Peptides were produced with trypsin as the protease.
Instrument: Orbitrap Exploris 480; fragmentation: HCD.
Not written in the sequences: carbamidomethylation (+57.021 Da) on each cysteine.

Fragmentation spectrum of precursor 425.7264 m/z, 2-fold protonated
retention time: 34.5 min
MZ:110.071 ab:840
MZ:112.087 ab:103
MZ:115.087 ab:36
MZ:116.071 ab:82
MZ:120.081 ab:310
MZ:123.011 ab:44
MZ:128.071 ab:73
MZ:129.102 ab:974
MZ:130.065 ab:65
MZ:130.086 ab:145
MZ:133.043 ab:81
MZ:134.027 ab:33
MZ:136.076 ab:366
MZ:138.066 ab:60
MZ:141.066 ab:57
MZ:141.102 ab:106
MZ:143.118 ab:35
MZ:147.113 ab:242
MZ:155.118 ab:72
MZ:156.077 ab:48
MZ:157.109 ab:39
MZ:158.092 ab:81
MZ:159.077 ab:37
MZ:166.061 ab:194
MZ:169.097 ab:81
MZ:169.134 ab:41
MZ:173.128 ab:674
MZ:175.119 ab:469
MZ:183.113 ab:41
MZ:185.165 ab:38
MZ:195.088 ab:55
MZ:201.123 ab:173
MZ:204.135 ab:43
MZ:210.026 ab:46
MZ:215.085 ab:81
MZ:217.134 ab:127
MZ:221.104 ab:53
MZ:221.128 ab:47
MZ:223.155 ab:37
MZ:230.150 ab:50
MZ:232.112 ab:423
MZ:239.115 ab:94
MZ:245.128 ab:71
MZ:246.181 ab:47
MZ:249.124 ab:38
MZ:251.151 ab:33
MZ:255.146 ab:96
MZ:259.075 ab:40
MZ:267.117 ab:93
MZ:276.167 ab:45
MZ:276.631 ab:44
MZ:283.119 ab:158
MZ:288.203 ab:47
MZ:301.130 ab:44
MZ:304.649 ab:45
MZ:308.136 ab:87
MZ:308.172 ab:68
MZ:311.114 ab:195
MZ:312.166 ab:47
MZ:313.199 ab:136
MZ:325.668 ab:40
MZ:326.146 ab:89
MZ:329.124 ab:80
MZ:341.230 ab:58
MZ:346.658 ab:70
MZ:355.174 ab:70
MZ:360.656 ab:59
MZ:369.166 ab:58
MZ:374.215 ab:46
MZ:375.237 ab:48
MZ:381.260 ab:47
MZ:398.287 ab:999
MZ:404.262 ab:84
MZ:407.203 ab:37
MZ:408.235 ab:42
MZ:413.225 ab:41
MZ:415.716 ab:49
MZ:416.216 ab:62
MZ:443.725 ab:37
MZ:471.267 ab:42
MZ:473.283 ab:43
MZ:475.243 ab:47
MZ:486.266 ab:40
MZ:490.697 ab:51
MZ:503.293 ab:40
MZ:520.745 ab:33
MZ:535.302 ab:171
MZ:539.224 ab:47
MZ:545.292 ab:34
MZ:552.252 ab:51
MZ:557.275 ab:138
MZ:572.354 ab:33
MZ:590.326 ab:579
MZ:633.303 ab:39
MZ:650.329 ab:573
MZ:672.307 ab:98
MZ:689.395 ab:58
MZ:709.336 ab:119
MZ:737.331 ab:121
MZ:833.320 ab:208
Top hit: SLDMTKR - high
Modified residues: none
Theoretical neutral mass: 849.4378 Da
Backbone bonds with an ion: 4 of 6
Measured neutral mass: 849.438 Da
Cleavage: one end was not made by the enzyme
Explained peaks: y1+ (175.119) | y3+ (404.262) | y4+ (535.302) | y5+ (650.329) | y5++ (325.668) | b2+ (201.123) | y1-H2O+ (157.109) | y1-NH3+ (158.092) | y5-NH3+ (633.303) | b2-H2O+ (183.113) | a2+ (173.128) | R-NH3 immonium (112.087)